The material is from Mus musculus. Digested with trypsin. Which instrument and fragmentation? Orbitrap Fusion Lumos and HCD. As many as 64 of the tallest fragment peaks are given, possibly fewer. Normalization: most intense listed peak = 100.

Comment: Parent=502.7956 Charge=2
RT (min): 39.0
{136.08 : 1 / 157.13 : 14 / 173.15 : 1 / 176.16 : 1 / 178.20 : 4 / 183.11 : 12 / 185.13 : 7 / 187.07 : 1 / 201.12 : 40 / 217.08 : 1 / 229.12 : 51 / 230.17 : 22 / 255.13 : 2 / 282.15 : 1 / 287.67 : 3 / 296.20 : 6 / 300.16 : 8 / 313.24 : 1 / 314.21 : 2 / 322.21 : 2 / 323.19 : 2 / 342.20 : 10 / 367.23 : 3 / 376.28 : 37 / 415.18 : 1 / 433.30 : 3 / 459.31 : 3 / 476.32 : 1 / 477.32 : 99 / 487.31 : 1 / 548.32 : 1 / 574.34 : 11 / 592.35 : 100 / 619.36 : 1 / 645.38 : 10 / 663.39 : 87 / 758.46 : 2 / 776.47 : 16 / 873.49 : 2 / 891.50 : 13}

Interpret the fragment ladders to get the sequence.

Neutral mass 1003.577 Da (precursor m/z 502.7956, 2+).

y series, C-terminal end first, starting from the mass of water plus a proton (19.018):
y1 376.28: +357.26 = K(+229.16)
y2 477.32: +101.04 = T
y3 592.35: +115.03 = D
y4 663.39: +71.04 = A
y5 776.47: +113.08 = L/I
y6 891.50: +115.03 = D
Going from the last y ion to the whole peptide (MH+): 113.08 = L/I

b series, N-terminal end first, starting from the mass of a proton (1.007):
b2 229.12: +228.11 = a gap (could be D + L/I, or E + V, or M + P, in either order)
b3 342.20: +113.08 = L/I

Calculated mass 1003.575 Da; matched peptide LDLADTK[+229.1629]. The masses do not tell L from I, so that choice is not read from the ladders.

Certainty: very strong
Annotated peaks: y1 (376.28); y2 (477.32); y3 (592.35); y4 (663.39); y5 (776.47); y6 (891.50); b2 (229.12); b3 (342.20); y2-18 (459.31); y3-18 (574.34); y4-18 (645.38); y4-18(2+) (323.19); y5-18 (758.46); y6-18 (873.49); a2 (201.12); a3 (314.21); int(LA-28) (157.13); int(LA) (185.13); int(AD) (187.07); int(DT) (217.08); int(DLA) (300.16); int(DLAD) (415.18); tag ion (230.17)